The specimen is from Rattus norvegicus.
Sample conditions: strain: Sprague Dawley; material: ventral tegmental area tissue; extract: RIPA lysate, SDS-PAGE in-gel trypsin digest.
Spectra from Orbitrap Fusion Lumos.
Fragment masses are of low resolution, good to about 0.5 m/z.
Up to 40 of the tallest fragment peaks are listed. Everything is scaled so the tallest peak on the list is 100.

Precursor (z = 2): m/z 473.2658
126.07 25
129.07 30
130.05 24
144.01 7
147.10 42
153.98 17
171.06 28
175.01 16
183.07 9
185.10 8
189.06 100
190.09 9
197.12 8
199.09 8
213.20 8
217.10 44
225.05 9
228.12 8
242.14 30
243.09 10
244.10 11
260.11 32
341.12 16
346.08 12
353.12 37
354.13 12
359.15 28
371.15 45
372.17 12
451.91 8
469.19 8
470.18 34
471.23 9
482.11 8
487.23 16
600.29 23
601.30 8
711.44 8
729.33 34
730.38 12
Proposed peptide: ESEIKVAK[Acetyl] (fairly high, 95%)
Mods: acetylation on K8
Elemental formula: C41H72N10O15
Calculated mass: 944.5179 Da
Intensity explained: 50%
Cleavages seen: 5 of 7
Measured neutral mass: 944.517 Da
Peak labels:
126.07 25 none
129.07 30 none
130.05 24 none
144.01 7 none
147.10 42 none
153.98 17 none
171.06 28 y(1)-H2O
175.01 16 none
183.07 9 none
185.10 8 none
189.06 100 y(1) or a(2)
190.09 9 none
197.12 8 none
199.09 8 b(2)-H2O
213.20 8 none
217.10 44 b(2)
225.05 9 none
228.12 8 none
242.14 30 y(2)-H2O
243.09 10 none
244.10 11 y(4)(2+)
260.11 32 y(2)
341.12 16 y(3)-H2O
346.08 12 b(3)
353.12 37 none
354.13 12 none
359.15 28 y(3)
371.15 45 none
372.17 12 none
451.91 8 none
469.19 8 y(4)-H2O
470.18 34 none
471.23 9 none
482.11 8 none
487.23 16 y(4)
600.29 23 y(5)
601.30 8 y(5) M+1
711.44 8 none
729.33 34 y(6)
730.38 12 y(6) M+1